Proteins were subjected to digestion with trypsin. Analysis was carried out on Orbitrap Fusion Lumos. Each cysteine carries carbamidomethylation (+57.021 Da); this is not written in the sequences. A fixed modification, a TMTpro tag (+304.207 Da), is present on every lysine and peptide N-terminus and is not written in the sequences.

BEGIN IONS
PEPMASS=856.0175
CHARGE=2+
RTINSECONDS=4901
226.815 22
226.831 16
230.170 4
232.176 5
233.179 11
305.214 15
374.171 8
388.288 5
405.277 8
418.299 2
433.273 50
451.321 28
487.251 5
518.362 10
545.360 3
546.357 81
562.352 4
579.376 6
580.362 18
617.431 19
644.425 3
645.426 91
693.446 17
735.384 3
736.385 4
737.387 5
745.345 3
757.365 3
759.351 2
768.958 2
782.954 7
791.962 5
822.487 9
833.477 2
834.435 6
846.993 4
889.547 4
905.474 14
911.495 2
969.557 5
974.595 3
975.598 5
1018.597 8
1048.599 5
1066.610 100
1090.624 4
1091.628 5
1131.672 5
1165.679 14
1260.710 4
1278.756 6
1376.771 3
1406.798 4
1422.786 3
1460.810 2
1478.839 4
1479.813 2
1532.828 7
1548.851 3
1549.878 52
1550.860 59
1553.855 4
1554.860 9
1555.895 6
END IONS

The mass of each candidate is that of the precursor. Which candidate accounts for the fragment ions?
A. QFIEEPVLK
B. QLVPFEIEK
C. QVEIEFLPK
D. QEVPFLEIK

Best fit: B

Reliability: probable
Fragment annotation: 451.321 (y1+), 580.362 (y2+), 693.446 (y3+), 822.487 (y4+), 969.557 (y5+), 1066.610 (y6+), 1165.679 (y7+), 1278.756 (y8+), 433.273 (b1+), 546.357 (b2+), 645.426 (b3+), 889.547 (b5+), 1018.597 (b6+), 1131.672 (b7+), 1260.710 (b8+), 562.352 (y2-H2O+), 1048.599 (y6-H2O+), 405.277 (a1+), 518.362 (a2+), 617.431 (a3+), 374.171 (int(PFE)), 487.251 (int(PFEI)), 305.214 (tag ion)